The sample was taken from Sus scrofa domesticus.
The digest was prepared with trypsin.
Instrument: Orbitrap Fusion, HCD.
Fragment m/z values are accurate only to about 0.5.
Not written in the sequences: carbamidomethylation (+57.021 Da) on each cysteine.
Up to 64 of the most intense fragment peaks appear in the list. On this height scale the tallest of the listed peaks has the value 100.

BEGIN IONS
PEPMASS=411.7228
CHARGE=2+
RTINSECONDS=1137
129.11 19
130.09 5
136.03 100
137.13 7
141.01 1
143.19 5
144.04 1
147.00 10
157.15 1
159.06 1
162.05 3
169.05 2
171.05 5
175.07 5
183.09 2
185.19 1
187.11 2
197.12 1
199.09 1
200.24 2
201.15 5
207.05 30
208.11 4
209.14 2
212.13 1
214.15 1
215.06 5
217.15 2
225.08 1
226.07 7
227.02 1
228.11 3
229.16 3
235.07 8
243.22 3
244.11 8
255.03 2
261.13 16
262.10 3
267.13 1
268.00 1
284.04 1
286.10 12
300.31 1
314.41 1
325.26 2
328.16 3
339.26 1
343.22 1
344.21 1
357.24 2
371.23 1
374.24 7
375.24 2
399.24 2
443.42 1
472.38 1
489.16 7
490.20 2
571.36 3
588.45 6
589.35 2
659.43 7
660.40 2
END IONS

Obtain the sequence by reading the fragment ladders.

The precursor at m/z 411.7228 with charge 2+ has a neutral mass of 821.431 Da.

The y ions, taken from the C-terminus, build up from water plus a proton (19.018):
y1 147.00: +127.98 = K/Q
y2 261.13: +114.13 = N
y3 374.24: +113.11 = L/I
y4 489.16: +114.92 = D
y5 588.45: +99.29 = V
Between the last y ion and the whole peptide (MH+): 233.99 = a gap (could be A + Y, or F + S, or H + P, or M(+15.99) + S, in either order)

These singly charged ions give only part of the sequence: [233.99 Da]VDLN(K/Q). Any L could be I.

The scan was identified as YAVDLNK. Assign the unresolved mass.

- YA: calculated 234.100, observed 233.99
The peptide's calculated mass is 821.428 Da.

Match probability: 0.99
Fragment annotation:
mz,ion
129.11,y1-H2O+
147.00,y1+
207.05,a2+
235.07,b2+
243.22,y2-H2O+
244.11,y2-NH3+
261.13,y2+
286.10,y5-H2O++ or y5-NH3++
374.24,y3+
375.24,y3+ 13C
489.16,y4+
490.20,y4+ 13C
571.36,y5-NH3+
588.45,y5+
589.35,y5+ 13C